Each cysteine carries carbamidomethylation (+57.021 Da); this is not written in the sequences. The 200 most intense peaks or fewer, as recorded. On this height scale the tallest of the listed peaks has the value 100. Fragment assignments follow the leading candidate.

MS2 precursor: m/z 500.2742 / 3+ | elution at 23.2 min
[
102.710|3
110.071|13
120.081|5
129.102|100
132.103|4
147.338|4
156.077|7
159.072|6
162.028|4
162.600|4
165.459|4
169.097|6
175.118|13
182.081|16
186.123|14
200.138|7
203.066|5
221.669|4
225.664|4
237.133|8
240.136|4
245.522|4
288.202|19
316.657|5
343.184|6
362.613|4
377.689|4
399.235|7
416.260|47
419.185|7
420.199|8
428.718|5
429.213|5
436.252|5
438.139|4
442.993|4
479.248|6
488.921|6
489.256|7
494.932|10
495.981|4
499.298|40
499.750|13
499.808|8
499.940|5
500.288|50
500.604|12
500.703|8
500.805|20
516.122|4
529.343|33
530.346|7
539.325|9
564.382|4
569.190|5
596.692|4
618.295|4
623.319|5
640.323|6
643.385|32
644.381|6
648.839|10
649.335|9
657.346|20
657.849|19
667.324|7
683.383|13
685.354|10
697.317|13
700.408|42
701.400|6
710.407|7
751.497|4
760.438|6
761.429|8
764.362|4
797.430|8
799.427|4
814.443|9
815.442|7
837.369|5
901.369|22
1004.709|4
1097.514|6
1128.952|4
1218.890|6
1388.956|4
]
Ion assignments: 175.12 y1 +R, 288.20 y2 +L, 416.26 y3 +Q, 529.34 y4 +L, 643.39 y5 +N, 700.41 y6 +G, 814.44 y7 +N, 657.35 y12++, 186.12 b2 +GK, 685.35 b7, 343.18 b7++, 428.72 b9++ +NG, 399.24 y3-NH3, 683.38 y6-NH3, 797.43 y7-NH3, 648.84 y12-NH3++, 169.10 b2-NH3, 240.14 b3-NH3, 420.20 b9-NH3++, 200.14 internal KA, 530.35 y4 isotope, 649.34 y12-NH3++ isotope, 657.85 y12++ isotope, 815.44 y7 isotope
Sequences that fit:
1. GKAKDANNGNLQLR: 99%
Modified residues: none | Calculated mass: 1497.8012 Da | Share of listed intensity explained: 38% | Cleavages seen: 8 of 13 | Protein match: Lupus La protein (SSB, P05455) | Residues: 284-297

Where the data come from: Taxon: Homo sapiens. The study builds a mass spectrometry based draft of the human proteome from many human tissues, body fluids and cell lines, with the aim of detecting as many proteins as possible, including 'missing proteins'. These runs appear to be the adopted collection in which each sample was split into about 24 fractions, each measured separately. The technique used to fragment the peptides was HCD.